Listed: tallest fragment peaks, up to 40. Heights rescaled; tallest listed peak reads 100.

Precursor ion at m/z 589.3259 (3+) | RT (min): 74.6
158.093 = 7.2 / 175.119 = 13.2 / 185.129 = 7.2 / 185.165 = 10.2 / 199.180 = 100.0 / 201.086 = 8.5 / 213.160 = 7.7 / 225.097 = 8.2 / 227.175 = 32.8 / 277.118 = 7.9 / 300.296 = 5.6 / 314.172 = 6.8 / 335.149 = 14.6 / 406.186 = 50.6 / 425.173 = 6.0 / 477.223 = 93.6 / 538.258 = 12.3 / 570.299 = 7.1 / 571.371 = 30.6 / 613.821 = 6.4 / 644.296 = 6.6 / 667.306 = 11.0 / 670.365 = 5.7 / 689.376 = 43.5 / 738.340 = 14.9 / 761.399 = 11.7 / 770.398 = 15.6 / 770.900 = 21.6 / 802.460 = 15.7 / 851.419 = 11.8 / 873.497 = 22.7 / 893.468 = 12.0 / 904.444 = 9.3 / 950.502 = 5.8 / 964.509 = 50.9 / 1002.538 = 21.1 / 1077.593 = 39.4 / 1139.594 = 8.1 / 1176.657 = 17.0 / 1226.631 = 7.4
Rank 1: LIEALSHEAIVLAACGR
Est. probability: 0.99
Modified residues: none
Calculated monoisotopic mass: 1764.9556 Da
Error: +0.1 ppm
Share of listed intensity explained: 85%
Source protein: Protein RCC2 (Rcc2, Q8BK67)
Organism: Mus musculus
Precursor neutral mass: 1764.956 Da
Interpreted peaks:
  158.09 y1-NH3
  175.12 y1
  185.13 int AL
  185.17 int IV-CO
  199.18 a2
  201.09 int EA
  213.16 int IV
  225.10 int SH
  227.18 b2
  314.17 int IEA
  335.15 y3
  406.19 y4
  477.22 y5
  570.30 y11++
  613.82 y12++
  670.37 y13++
  689.38 y7
  761.40 y15-H2O++
  770.40 y15++
  770.90 y15++ iso1
  802.46 y8
  873.50 y9
  893.47 b8
  964.51 b9
  1002.54 y10
  1077.59 b10
  1139.59 y11
  1176.66 b11
  1226.63 y12

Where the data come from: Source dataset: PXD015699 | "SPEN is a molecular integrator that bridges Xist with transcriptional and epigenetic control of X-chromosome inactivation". Species sampled: Mus musculus. Sample details: material: nuclear extract; extract: GFP-trap immunoprecipitate. Digested with trypsin. Spectra from Q Exactive HF-X, fragmentation method HCD.